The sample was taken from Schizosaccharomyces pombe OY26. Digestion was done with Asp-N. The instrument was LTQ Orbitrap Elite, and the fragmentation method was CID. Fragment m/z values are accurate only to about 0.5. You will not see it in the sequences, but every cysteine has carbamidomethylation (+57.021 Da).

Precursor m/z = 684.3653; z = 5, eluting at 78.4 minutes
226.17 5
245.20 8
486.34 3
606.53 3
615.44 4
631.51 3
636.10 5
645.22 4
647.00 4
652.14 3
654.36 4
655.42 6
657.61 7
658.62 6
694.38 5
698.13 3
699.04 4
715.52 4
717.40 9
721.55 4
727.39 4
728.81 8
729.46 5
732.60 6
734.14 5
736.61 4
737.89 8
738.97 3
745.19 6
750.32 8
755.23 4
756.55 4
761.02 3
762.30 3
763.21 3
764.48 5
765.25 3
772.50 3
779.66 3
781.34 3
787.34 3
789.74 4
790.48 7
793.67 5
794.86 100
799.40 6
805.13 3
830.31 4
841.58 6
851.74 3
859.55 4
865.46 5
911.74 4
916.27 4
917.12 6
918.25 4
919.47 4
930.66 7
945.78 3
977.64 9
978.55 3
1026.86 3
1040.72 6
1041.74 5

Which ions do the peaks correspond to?
b(2)-18 226.17
y(2) 245.20
y(4) 486.34
y(7) 727.39
b(7)-18 764.48

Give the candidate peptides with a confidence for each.
DKPTLINLKTTIGYGSELQGTHSVHGSPLKPE, probability 98%

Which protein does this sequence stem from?
Probable transketolase (SPBC2G5.05, Q9URM2), residues 244 to 275.

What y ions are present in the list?
y2, y4 and y7.